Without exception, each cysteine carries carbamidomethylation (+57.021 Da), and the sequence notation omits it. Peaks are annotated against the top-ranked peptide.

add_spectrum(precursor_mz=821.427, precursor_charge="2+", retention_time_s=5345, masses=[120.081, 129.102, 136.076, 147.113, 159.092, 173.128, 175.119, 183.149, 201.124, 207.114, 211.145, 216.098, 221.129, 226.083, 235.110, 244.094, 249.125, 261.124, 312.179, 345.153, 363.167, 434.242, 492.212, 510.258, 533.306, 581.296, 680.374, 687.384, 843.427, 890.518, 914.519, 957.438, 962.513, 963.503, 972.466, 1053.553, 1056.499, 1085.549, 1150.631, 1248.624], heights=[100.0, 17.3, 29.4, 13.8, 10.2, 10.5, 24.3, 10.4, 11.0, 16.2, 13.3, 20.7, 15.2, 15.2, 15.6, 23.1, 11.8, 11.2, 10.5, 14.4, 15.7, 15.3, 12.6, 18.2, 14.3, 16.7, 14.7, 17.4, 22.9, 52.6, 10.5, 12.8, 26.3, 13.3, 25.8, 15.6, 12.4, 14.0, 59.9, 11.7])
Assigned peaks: 147.113: y1 +K | 434.242: y3 +TW | 533.306: y4 +V | 680.374: y5 +F | 890.518: y7 +PL | 1150.631: y9 +PY | 249.125: b2 +FT | 363.167: b3 +N | 492.212: b4 +E | 129.102: y1-H2O | 345.153: b3-H2O | 221.129: a2 | 173.128: int. VT-CO | 183.149: int. PL-CO | 201.124: int. VT | 211.145: int. PL | 216.098: int. TN | 226.083: int. NE-H2O | 244.094: int. NE | 261.124: int. PY | 120.081: imm F | 136.076: imm Y | 159.092: imm W
Hits:
  FTNEPYPLFVTWK - very strong
Elemental formula: C82H112N16O20
Matched intensity: 64%
Bond coverage: 8 of 12
Protein: Nuclear protein AMMECR1 (AMMECR1, Q9Y4X0)
Residues: 153-165
Observed mass: 1640.839 Da
Order not shown by the fragments: F1-T2, P5-Y6, P7-L8, T11-W12

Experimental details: The sample was taken from Homo sapiens. The study asks how tyrosine phosphorylation of RIPK1 regulates TNF-induced cell death and inflammation. For the proteomics part, Flag-tagged human RIPK1 was overexpressed in HEK293T cells and immunoprecipitated to identify associated proteins, including candidate kinases, by LC-MS/MS of excised gel bands. Conditions of this sample: strain: HEK293T; material: cells; genotype: overexpression of Flag-tagged human RIPK1; treatment: anti-Flag pull-down of Flag-RIPK1; extract: anti-Flag immunoprecipitate, in-gel tryptic digest. The proteins were cleaved with trypsin. These are HCD spectra acquired on Orbitrap Fusion.